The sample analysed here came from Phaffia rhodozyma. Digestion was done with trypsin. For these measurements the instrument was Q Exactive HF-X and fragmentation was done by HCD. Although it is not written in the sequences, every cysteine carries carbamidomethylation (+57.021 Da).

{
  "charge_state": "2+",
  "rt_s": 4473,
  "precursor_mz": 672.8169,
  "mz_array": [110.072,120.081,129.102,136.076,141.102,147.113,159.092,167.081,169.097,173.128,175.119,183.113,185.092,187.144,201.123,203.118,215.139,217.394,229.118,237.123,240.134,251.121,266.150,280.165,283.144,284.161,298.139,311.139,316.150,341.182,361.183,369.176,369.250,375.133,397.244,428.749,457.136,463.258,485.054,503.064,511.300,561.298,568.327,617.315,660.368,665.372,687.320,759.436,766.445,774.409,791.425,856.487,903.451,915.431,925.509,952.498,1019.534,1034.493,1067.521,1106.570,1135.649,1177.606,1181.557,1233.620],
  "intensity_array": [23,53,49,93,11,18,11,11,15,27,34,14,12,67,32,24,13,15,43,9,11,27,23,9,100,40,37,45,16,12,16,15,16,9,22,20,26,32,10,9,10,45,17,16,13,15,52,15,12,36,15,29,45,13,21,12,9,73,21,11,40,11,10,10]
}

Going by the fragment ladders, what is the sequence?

The 2+ precursor at m/z 672.8169 corresponds to a neutral mass of 1343.619 Da.

y series, C-terminal end first, starting from the mass of water plus a proton (19.018):
y1 175.119: +156.101 = R
y ion 361.183: +186.064 = perhaps W, or A + D, or E + G (order unknown)
y ion 561.298: +200.115 = perhaps L/I + S, or T + V (order unknown)
y ion 660.368: +99.070 = V
y ion 774.409: +114.041 = N
y ion 903.451: +129.042 = E
y ion 1034.493: +131.042 = M
y ion 1181.557: +147.064 = F
Beyond the last y ion, up to the whole peptide (MH+): 163.07 = Y

Reading, N- to C-terminus: YFMENV[gap 200.115][gap 186.064]R (unresolved stretches are given as masses).

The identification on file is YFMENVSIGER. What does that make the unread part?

Gap 200.115 -> SI (200.116)
Gap 186.064 -> GE (186.064)
Peptide mass: 1343.618 Da (calculated).

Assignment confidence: 99%
Annotated peaks: immonium F (120.081); immonium Y (136.076); y1 (175.119); a2 (283.144); b2 (311.139); y3 (361.183); internal-MEN (375.133); y5 (561.298); y6 (660.368); y7 (774.409); y8 (903.451); y9 (1034.493); y10 (1181.557)